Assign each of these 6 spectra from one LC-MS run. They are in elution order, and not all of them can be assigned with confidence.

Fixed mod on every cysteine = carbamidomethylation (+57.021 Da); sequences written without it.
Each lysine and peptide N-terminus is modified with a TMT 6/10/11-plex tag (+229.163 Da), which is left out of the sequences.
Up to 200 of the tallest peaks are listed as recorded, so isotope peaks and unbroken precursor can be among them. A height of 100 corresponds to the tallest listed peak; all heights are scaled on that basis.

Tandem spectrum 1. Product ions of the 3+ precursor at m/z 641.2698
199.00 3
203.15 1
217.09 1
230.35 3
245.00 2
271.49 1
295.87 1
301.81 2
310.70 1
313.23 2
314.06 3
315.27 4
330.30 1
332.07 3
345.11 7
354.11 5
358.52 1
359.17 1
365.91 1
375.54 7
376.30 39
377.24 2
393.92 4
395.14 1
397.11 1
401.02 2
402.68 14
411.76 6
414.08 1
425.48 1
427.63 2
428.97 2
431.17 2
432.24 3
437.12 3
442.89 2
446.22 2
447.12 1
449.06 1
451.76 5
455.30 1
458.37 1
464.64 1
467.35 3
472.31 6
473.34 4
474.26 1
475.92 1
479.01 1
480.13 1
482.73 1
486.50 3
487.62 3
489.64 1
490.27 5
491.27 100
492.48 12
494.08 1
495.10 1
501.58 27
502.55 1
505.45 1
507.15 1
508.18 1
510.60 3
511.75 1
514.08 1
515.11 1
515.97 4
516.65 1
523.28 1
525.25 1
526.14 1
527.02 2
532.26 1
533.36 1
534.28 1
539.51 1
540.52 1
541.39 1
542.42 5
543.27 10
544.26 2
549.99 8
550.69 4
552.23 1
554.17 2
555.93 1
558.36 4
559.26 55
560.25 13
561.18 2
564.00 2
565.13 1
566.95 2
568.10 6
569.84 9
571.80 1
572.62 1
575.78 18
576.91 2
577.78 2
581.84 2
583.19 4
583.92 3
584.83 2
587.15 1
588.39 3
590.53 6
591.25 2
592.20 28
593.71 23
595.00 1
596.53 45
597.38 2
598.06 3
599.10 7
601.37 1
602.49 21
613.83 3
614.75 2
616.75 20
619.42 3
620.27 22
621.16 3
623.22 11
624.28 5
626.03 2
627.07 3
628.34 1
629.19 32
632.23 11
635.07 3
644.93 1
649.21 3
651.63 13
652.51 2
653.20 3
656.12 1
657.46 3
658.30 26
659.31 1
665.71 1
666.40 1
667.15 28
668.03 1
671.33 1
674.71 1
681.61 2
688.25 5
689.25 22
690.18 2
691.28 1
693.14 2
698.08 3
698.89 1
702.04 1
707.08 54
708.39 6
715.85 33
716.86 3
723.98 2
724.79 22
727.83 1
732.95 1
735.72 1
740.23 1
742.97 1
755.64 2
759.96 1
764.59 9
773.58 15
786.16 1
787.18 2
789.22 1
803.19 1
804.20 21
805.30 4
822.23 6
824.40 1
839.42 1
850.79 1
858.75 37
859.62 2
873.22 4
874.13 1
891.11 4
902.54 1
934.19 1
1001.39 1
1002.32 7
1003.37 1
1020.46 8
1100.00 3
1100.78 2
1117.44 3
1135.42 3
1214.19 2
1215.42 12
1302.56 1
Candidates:
- NSQEDS(+79.97)EDSEDK via the M+1 peak (confidence 75%)
Labelled peaks: y1 = 376.30; y1 M+1 = 377.24; y2 = 491.27; b7-H3PO4++ = 501.58; b3 = 559.26; b3 M+1 = 560.25; b9-H3PO4++ = 602.49; y3 = 620.27; y3 M+1 = 621.16; b9++ = 651.63; b10-H3PO4++ = 667.15; b4 = 688.25; y4-H2O = 689.25; y4-H2O M+1 = 690.18; b10++ = 715.85; b11++ = 773.58; y7-H3PO4 = 1020.46; y8-H3PO4 = 1135.42; y8-H2O = 1215.42

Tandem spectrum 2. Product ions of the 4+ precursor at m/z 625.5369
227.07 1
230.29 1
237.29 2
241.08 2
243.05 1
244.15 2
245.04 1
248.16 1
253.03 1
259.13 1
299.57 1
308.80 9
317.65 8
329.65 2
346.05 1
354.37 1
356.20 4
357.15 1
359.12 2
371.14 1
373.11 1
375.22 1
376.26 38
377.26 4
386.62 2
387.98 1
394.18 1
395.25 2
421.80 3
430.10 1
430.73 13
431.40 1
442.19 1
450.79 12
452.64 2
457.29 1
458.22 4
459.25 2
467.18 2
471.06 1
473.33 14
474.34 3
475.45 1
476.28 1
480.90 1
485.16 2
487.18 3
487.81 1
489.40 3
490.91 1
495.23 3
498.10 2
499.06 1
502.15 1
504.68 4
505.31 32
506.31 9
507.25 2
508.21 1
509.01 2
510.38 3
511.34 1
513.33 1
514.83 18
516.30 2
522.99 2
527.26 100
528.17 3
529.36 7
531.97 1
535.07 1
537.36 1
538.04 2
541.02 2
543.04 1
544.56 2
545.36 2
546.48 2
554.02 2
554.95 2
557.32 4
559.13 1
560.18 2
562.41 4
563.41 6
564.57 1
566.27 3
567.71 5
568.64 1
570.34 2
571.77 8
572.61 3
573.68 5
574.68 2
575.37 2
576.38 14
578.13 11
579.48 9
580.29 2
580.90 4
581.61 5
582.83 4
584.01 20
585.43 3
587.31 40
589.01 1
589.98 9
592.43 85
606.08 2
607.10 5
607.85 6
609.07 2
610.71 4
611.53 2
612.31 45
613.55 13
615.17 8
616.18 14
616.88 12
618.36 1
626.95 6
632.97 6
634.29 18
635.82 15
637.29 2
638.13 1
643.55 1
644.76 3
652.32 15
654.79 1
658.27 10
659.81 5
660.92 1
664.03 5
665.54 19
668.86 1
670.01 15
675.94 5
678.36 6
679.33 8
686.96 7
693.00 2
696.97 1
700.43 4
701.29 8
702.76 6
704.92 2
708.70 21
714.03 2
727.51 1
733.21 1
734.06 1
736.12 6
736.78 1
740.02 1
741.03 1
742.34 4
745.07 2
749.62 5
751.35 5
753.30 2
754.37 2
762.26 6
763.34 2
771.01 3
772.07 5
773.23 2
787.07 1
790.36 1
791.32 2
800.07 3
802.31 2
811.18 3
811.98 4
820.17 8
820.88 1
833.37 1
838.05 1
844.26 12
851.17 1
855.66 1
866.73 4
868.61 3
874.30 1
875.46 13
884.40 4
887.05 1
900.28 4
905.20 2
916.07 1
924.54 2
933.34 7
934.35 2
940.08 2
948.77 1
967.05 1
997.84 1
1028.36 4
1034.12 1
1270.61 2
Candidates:
- EVAENQQNQS(+79.97)SDPEEEK (confidence 65%)
- EVAENQQNQSS(+79.97)DPEEEK (confidence 30%)
Positional isomers that this scan does not fully resolve.
Protein's organism: Homo sapiens
Labelled peaks (top candidate): y3++ = 317.65; y1 = 376.26; y1 M+1 = 377.26; y5++ = 430.73; b6++ = 450.79; b2 = 458.22; y2 = 505.31; y2 M+1 = 506.31; b3 = 529.36; y8++ = 615.17; y3-H2O = 616.18; y3 = 634.29; b9++ = 635.82; b4 = 658.27; y9++ = 679.33; b6 = 900.28; b7 = 1028.36

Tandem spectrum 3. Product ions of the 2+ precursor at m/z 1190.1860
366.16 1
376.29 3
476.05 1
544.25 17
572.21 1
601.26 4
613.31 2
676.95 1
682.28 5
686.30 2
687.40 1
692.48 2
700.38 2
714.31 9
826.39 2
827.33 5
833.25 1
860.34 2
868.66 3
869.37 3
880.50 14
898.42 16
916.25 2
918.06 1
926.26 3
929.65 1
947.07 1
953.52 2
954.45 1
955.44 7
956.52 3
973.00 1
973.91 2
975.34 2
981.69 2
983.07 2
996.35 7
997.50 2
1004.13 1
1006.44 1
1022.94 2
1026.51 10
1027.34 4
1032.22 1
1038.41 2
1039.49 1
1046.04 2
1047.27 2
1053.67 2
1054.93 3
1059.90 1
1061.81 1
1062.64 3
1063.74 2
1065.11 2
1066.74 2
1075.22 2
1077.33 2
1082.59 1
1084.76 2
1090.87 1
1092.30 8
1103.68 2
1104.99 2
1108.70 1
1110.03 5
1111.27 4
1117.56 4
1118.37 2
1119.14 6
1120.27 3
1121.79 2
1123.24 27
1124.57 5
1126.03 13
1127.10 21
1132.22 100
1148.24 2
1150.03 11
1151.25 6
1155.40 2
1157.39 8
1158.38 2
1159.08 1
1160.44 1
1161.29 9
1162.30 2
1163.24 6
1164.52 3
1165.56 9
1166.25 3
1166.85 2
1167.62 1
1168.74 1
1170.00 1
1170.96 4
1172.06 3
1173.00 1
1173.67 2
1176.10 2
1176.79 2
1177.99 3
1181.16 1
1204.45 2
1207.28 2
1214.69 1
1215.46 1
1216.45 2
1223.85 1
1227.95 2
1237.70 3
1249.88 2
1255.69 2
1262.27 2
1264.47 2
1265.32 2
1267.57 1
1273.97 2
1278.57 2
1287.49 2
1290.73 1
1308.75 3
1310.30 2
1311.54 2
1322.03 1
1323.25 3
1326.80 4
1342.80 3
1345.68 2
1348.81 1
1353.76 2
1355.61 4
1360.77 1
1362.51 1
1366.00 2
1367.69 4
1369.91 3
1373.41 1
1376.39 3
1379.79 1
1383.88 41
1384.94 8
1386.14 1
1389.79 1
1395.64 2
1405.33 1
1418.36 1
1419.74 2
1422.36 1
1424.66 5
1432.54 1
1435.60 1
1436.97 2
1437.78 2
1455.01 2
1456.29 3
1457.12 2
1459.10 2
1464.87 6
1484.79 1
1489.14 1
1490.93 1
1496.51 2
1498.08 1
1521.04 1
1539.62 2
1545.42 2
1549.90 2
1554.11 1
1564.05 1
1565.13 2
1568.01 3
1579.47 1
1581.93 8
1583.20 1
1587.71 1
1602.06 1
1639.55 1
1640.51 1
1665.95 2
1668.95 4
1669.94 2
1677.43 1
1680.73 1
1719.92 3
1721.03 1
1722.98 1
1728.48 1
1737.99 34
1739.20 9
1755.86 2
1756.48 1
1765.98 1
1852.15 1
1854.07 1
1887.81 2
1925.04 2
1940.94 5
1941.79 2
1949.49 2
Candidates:
- SLGNILQAKPTSS(+79.97)PAK (confidence 98%)
Protein's organism: Homo sapiens
Labelled peaks: y1 = 376.29; y3 = 544.25; b4 = 601.26; y4-H3PO4 = 613.31; b5 = 714.31; b6 = 827.33; b13-H3PO4++ = 869.37; y7-H3PO4 = 898.42; b7 = 955.44; b7 M+1 = 956.52; y15-H3PO4++ = 983.07; y7 = 996.35; y7 M+1 = 997.50; b8 = 1026.51; b8 M+1 = 1027.34; y8-H3PO4 = 1255.69; y9-H3PO4 = 1326.80; b9 = 1383.88; b9 M+1 = 1384.94; y9 = 1424.66; y11-H3PO4 = 1568.01; b11 = 1581.93; b12 = 1668.95; b12 M+1 = 1669.94; b13-H3PO4 = 1737.99

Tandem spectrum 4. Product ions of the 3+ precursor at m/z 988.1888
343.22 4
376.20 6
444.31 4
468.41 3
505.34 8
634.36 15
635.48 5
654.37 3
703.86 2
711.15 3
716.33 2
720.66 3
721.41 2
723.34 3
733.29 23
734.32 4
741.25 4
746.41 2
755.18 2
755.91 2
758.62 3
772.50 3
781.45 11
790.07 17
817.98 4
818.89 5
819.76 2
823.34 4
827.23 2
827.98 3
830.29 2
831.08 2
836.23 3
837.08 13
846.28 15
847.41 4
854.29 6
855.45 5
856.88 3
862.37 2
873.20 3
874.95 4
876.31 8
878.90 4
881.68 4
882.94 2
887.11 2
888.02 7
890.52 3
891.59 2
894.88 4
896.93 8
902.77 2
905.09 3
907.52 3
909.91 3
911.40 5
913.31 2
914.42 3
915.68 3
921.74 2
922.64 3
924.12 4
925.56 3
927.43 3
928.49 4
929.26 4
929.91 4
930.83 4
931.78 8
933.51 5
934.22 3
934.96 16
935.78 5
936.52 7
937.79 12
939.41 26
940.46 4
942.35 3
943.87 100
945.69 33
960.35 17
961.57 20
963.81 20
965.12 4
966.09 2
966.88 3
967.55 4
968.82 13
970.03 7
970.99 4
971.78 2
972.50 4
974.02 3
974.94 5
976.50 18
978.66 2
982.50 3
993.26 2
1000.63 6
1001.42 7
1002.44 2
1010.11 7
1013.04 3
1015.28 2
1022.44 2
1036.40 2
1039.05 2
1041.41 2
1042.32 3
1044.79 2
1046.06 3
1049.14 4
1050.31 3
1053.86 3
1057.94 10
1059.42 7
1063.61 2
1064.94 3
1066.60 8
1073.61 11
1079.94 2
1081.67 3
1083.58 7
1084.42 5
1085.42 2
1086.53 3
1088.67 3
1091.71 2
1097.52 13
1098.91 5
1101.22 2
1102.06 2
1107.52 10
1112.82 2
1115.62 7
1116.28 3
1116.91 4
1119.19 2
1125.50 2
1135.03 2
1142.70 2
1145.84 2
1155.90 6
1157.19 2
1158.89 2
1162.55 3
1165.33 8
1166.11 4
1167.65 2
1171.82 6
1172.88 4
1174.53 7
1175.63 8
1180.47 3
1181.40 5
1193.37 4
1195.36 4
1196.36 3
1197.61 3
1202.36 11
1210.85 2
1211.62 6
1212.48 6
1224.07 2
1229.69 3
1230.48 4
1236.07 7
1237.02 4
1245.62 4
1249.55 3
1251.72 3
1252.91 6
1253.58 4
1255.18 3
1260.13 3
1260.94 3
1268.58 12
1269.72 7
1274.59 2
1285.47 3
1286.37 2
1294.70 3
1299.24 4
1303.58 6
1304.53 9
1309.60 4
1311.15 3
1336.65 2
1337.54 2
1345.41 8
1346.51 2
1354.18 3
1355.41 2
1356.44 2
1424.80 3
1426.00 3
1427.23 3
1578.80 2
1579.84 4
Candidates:
- ITPLSLQTQGSS(+79.97)HETLNIVEEK (confidence 50%)
- ITPLSLQTQGS(+79.97)SHETLNIVEEK (confidence 45%)
Positional isomers that this scan does not fully resolve.
Protein's organism: Homo sapiens
Labelled peaks (top candidate): y1 = 376.20; y2 = 505.34; y3 = 634.36; y3 M+1 = 635.48; b4 = 654.37; y4 = 733.29; y4 M+1 = 734.32; b13-H3PO4++ = 781.45; y5 = 846.28; y5 M+1 = 847.41; b15-H3PO4++ = 896.93; b15++ = 945.69; y6 = 960.35; y7 = 1073.61; b8 = 1083.58; b8 M+1 = 1084.42; y8 = 1174.53; b10 = 1268.58; b10 M+1 = 1269.72; y9 = 1303.58

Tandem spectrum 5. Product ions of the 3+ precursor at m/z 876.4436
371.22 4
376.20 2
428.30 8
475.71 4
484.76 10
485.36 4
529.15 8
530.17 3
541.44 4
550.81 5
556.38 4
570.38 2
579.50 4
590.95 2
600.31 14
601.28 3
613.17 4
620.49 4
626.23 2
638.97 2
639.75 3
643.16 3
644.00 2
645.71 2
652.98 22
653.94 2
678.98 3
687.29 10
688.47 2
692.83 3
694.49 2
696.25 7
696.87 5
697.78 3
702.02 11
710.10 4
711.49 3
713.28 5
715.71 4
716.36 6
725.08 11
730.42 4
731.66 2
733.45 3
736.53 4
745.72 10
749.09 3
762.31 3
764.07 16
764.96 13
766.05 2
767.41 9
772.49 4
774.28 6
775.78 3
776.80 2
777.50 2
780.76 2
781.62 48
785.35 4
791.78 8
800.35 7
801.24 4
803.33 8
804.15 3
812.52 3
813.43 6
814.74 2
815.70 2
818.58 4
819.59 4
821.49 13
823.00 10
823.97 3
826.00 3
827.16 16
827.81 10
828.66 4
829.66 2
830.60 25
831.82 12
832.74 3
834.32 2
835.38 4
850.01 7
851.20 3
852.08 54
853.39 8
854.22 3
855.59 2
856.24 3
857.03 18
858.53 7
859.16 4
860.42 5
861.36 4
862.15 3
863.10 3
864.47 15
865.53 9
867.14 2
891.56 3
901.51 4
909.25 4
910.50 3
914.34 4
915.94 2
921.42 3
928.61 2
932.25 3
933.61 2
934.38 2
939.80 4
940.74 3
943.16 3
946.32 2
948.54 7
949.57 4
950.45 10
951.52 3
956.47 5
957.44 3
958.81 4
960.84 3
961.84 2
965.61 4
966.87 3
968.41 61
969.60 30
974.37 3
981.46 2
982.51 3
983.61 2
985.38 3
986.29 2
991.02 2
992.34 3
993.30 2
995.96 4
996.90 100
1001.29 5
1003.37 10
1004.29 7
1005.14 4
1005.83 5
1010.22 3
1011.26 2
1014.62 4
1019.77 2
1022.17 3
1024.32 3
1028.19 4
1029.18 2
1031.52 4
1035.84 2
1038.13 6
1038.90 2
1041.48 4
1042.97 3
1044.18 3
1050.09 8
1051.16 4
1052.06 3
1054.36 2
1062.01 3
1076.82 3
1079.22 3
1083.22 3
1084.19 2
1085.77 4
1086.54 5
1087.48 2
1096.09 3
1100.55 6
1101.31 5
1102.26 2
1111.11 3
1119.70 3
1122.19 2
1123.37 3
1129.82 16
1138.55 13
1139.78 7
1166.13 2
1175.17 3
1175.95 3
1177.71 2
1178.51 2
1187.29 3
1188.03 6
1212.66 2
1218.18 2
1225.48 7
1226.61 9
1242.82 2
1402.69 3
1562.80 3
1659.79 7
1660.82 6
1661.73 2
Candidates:
- SPAASSFGS(+79.97)PGFSGLPASLATGPVR (confidence 98%)
Protein's organism: Homo sapiens
Labelled peaks: y3 = 371.22; y4 = 428.30; y10++ = 484.76; y5 = 529.15; y5 M+1 = 530.17; y6 = 600.31; y6 M+1 = 601.28; b12-H3PO4++ = 652.98; y14++ = 687.29; b12++ = 702.02; b14-H3PO4++ = 725.08; b13++ = 745.72; y16++ = 764.07; b15-H3PO4++ = 781.62; y8 = 800.35; y8 M+1 = 801.24; b15-H2O++ = 821.49; y18-H3PO4++ = 827.16; b15++ = 830.60; b8 = 934.38; y10-H2O = 950.45; y10-H2O M+1 = 951.52; y10 = 968.41; y10 M+1 = 969.60; b9-H3PO4 = 1003.37; b9-H3PO4 M+1 = 1004.29; b20++ = 1050.09; y12 = 1138.55

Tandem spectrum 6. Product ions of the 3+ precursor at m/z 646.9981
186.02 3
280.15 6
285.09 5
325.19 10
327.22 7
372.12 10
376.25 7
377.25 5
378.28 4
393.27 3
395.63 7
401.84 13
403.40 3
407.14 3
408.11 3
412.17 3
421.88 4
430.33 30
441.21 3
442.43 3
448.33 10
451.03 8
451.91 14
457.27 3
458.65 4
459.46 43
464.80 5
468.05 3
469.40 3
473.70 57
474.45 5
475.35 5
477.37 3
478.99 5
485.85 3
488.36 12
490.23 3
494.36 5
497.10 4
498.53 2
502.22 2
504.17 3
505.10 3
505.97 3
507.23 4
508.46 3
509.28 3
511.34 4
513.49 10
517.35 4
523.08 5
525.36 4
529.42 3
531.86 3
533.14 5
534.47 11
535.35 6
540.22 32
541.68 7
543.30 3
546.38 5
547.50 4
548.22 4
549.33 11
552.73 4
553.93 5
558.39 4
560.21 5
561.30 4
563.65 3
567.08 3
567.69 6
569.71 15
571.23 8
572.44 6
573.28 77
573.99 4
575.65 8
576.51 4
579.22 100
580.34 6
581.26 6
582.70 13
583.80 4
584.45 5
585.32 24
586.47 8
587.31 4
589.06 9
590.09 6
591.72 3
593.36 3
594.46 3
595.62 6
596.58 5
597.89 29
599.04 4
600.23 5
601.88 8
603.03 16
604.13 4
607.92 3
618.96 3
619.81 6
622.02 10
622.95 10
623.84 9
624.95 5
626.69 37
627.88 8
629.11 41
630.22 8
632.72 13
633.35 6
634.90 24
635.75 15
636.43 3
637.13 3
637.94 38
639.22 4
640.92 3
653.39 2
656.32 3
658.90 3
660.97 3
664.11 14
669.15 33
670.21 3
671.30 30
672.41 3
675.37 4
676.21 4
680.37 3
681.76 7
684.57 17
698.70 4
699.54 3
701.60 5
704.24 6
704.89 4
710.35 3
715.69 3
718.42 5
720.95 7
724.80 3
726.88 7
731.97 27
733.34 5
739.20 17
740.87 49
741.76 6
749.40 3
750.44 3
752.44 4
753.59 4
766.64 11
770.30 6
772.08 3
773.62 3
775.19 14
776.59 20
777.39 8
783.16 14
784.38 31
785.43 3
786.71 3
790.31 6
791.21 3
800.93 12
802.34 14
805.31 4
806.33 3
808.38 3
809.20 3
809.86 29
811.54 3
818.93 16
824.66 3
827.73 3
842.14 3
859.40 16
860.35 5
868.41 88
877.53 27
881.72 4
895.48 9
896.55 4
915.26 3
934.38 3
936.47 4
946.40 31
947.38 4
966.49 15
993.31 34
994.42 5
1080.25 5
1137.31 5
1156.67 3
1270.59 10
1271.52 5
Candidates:
- VLTQMGSPLNPISSVS(+79.97) (confidence 50%)
- VLTQMGSPLNPISS(+79.97)VS (confidence 30%)
- VLTQMGSPLNPIS(+79.97)SVS (confidence 10%)
Positional isomers that this scan does not fully resolve.
Protein's organism: Homo sapiens
Labelled peaks (top candidate): y3 = 372.12; b6++ = 430.33; b7++ = 473.70; b3 = 543.30; b9-H2O++ = 569.71; y6-H3PO4 = 571.23; b9++ = 579.22; b10-H2O++ = 626.69; y6 = 669.15; y6 M+1 = 670.21; b4 = 671.30; b4 M+1 = 672.41; b11++ = 684.57; b12-H2O++ = 731.97; b12++ = 740.87; y7 = 783.16; b13++ or b5-H2O = 784.38; b5 = 802.34; b14-H2O++ = 818.93; b6 = 859.40; b6 M+1 = 860.35; b15-H2O++ = 868.41; b15++ = 877.53; b7 = 946.40; b7 M+1 = 947.38; y9 = 993.31; y9 M+1 = 994.42; b10 = 1270.59; b10 M+1 = 1271.52

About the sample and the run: Organism: Homo sapiens. Sample conditions: strain: HEK293T; material: cells; extract: phosphopeptide enrichment (Fe-NTA); fraction: 1. Peptides were generated by digestion with trypsin. Spectra were recorded on Orbitrap Fusion Lumos using CID fragmentation. Fragment m/z values are accurate only to about 0.5.